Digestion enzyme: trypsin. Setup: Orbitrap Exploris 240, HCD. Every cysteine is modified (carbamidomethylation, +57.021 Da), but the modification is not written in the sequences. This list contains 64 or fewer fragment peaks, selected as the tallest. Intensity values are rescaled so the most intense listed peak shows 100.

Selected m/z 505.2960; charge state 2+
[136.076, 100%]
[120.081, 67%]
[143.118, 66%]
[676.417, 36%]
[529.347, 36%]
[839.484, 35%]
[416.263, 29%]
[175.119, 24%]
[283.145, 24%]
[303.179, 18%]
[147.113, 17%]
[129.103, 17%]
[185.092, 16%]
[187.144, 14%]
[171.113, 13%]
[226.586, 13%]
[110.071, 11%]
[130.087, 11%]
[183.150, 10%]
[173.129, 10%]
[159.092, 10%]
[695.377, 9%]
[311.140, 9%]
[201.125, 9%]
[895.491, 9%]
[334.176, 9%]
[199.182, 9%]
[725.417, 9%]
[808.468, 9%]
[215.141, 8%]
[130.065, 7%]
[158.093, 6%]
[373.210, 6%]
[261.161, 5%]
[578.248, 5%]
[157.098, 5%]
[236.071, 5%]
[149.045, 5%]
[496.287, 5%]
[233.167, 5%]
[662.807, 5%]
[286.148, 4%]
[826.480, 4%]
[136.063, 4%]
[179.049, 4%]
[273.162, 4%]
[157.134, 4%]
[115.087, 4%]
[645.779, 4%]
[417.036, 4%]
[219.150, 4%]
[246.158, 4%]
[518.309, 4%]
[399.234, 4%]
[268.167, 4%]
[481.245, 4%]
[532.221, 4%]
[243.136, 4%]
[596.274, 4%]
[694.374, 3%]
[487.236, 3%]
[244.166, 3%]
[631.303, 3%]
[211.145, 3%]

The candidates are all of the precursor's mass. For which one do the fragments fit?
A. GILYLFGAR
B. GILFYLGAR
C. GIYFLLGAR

C, sequence GIYFLLGAR.

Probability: 99%
Labelled peaks: imm. F (120.081), imm. Y (136.076), a2 (143.118), y1-NH3 (158.093), b2 (171.113), y1 (175.119), int(FL-CO) (233.167), y2 (246.158), int(FL) (261.161), int(YF-CO) (283.145), y3-NH3 (286.148), y3 (303.179), int(YF) (311.140), b3 (334.176), y4-NH3 (399.234), y4 (416.263), b4 (481.245), parent-H2O²⁺ (496.287), y5 (529.347), y6 (676.417), y7 (839.484)